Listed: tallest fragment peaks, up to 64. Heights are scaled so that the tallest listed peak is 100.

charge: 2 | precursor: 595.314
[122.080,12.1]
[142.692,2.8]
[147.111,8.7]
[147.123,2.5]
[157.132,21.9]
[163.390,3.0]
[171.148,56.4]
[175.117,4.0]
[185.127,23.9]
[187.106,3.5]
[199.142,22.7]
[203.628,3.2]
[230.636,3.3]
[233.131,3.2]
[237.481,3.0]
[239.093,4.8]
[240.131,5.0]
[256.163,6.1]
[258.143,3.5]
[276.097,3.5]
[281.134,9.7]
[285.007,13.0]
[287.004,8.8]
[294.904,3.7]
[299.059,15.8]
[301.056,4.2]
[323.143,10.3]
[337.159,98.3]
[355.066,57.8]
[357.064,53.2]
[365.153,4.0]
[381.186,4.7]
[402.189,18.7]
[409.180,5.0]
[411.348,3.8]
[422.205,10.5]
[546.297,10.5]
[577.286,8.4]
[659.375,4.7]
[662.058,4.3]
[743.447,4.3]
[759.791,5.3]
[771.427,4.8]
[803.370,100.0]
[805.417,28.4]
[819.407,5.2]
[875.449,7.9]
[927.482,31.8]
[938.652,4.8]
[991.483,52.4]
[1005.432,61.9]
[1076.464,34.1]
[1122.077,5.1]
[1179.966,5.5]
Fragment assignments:
  147.111 y1+ +K
  422.205 y3+ +M[+15.9949]Q
  805.417 y8+
  991.483 y10+ +GE
  199.142 b2+ +VV
  256.163 b3+ +G
  258.143 y2-NH3+
  927.482 y10-CH4SO+
  171.148 a2+
Peptide: VVGEGGVAVM[+15.9949]QK, 90%
Modified residues: oxidation on M10; Calculated mass: 1188.6173 Da; Protein: CRS1 / YhbY (CRM) domain-containing protein (EMB1865, Q9LS51); Order not fixed by the main ion series: G5-V9, M10-Q11

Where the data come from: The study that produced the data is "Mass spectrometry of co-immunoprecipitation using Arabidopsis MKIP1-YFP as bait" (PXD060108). Taxonomy: Arabidopsis thaliana. Conditions of this sample: strain: Col-0; extract: anti-YFP co-immunoprecipitate. Digestion enzyme: trypsin. Mass spectrometer: Q Exactive. Multiply charged fragments may be listed at their singly charged m/z, since the data were charge-deconvoluted.